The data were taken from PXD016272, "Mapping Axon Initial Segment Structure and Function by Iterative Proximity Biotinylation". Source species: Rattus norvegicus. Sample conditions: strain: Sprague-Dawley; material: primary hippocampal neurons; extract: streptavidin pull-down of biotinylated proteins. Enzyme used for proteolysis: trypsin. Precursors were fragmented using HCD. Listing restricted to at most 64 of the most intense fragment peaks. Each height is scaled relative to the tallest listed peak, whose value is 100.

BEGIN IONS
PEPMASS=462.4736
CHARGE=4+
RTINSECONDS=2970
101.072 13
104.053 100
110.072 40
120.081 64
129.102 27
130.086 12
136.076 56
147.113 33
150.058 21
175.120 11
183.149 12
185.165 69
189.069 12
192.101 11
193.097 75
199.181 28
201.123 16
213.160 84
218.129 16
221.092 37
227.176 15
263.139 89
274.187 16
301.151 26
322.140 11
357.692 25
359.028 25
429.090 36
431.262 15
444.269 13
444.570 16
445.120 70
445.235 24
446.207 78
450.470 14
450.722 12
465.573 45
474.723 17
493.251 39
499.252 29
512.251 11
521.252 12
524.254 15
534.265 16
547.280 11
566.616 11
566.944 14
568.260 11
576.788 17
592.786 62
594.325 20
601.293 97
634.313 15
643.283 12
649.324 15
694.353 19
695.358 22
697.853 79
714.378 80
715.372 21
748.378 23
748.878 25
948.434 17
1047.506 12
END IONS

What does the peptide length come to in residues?
Residue count: 16.

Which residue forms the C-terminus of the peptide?
K, that is, lysine.

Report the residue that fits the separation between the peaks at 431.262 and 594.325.
Peak-to-peak difference 163.063; matches tyrosine (Y), residue mass 163.063.

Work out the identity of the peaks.
y1 = 147.113; y4 = 431.262; y5 = 594.325; y7++ = 446.207; y8 = 948.434; y8++ = 474.723; y9 = 1047.506; y9++ = 524.254; y10++ = 592.786; y11++ = 649.324; y12++ = 697.853; y12+++ = 465.573; y13++ = 748.378; y13+++ = 499.252; b2 = 189.069; y1-H2O = 129.102; y1-NH3 = 130.086; int(GYT) = 322.140; M immonium = 104.053; H immonium = 110.072; Y immonium = 136.076; y13++ M+1 = 748.878

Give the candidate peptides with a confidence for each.
MGYTPLHVGC[Carbamidomethyl]HYGNIK (prob. 0.99)

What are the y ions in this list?
y1, y4, y5, y7, y8, y9, y10, y11, y12 and y13.